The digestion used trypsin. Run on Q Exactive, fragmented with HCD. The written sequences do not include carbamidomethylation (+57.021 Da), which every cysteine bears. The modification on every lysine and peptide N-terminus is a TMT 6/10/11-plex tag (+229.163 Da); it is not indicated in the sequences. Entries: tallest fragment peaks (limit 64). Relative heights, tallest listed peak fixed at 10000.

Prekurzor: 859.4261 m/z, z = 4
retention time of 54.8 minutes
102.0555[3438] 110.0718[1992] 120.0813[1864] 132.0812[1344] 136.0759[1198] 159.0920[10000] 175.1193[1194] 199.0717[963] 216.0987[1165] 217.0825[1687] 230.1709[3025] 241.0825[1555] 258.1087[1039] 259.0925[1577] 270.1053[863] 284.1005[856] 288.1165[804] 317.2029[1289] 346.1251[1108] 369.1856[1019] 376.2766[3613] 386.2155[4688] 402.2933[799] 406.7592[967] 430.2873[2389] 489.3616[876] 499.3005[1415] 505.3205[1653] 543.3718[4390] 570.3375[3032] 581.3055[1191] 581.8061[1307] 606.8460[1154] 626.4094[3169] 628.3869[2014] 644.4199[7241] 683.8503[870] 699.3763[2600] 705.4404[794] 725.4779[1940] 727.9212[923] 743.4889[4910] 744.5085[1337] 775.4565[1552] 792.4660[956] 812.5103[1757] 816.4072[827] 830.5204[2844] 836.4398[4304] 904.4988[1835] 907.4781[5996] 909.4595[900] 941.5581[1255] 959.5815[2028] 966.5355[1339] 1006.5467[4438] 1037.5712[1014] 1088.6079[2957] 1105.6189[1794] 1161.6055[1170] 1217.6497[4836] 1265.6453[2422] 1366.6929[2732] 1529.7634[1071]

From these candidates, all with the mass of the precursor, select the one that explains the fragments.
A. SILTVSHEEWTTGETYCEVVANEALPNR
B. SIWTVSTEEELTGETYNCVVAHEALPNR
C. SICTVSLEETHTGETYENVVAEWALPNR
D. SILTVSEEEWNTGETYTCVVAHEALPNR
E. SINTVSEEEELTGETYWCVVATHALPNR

D (SILTVSEEEWNTGETYTCVVAHEALPNR). Matched b and y ions per candidate: 11 for A, 12 for B, 6 for C, 21 for D and 6 for E.

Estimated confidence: 99%
Assignments: 175.1193: y1 +R; 386.2155: y3 +PN; 499.3005: y4 +L; 570.3375: y5 +A; 699.3763: y6 +E; 836.4398: y7 +H; 907.4781: y8 +A; 1006.5467: y9 +V; 1105.6189: y10 +V; 1265.6453: y11 +C; 1366.6929: y12 +T; 683.8503: y12^2+; 1529.7634: y13 +Y; 317.2029: b1 +S; 430.2873: b2 +I; 543.3718: b3 +L; 644.4199: b4 +T; 743.4889: b5 +V; 830.5204: b6 +S; 1088.6079: b8 +EE; 1217.6497: b9 +E; 369.1856: y3-17; 626.4094: b4-18; 725.4779: b5-18; 812.5103: b6-18; 941.5581: b7-18; 402.2933: a2; 199.0717: int(SE-18); 216.0987: int(NT); 217.0825: int(SE); 241.0825: int(EE-18); 259.0925: int(EE); 346.1251: int(SEE); 102.0555: imm E; 110.0718: imm H; 136.0759: imm Y; 159.0920: imm W; 230.1709: tag ion